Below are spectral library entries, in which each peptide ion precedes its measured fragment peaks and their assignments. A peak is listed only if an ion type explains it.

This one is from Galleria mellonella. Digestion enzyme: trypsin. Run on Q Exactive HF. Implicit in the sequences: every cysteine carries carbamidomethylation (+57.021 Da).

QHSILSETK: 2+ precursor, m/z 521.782
201.124/15.5 int(SI);217.083/7.8 int(SE);225.099/8.1 int(HS)
230.151/19.5 y2-H2O;248.115/49.5 b2-H2O;248.161/90.8 y2
249.098/100.0 b2-NH3;266.125/14.3 b2;314.208/9.3 int(SIL)
335.147/18.6 b3-H2O;336.131/57.7 b3-NH3;353.156/5.2 b3
359.193/17.3 y3-H2O;377.204/9.9 y3;446.226/8.0 y4-H2O
448.232/16.4 b4-H2O;448.746/8.7 y8-H2O^2+;449.213/31.3 b4-NH3
457.752/16.3 y8^2+;464.237/52.7 y4;512.776/52.2 p-H2O^2+
513.275/52.9 p-H2O^2+ iso1;559.311/8.0 y5-H2O;561.316/17.2 b5-H2O
562.305/17.5 b5-NH3;577.321/52.3 y5;648.348/7.4 b6-H2O
649.338/7.2 b6-NH3;690.405/22.5 y6;777.437/96.1 y7
878.440/4.1 b8-H2O
Estimated probability: 99%

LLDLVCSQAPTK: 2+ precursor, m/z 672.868
227.176/39.1 b2;328.190/14.8 y3-NH3;342.204/100.0 b3
345.214/68.7 y3;376.128/11.8 int(CSQ);416.253/18.0 y4
631.341/34.4 y6;774.350/16.9 y7-NH3;791.375/98.0 y7
890.439/64.1 y8;1003.528/24.3 y9;1118.558/68.5 y10
Estimated probability: 99%

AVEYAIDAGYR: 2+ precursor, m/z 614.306
201.124/3.7 int(VE-CO);207.113/4.3 int(YA-CO);229.119/8.1 int(VE)
235.108/6.4 int(YA);244.093/2.5 int(DAG);265.119/23.6 int(EY-CO)
272.160/2.0 a3;275.103/5.2 int(EY-H2O);292.129/1.5 int(AGY)
293.113/9.9 int(EY);300.156/30.8 b3;321.156/5.5 y2-NH3
346.141/9.3 int(EYA-H2O);364.151/8.0 int(EYA);371.194/2.7 int(AIDA)
378.178/6.3 y3-NH3;392.185/2.9 int(VEY);395.204/12.9 y3
407.156/2.1 int(DAGY);448.232/1.5 y4-H2O;449.214/6.2 y4-NH3
463.219/6.7 b4;466.242/100.0 y4;506.261/2.1 a5
534.257/3.6 b5;564.241/5.7 y5-NH3;581.269/63.7 y5
677.326/3.0 y6-NH3;694.353/55.0 y6;748.364/2.4 y7-NH3
765.390/84.7 y7;911.433/2.0 y8-NH3;928.454/73.9 y8
1039.489/10.3 y9-H2O;1057.498/61.2 y9
Estimated probability: 99%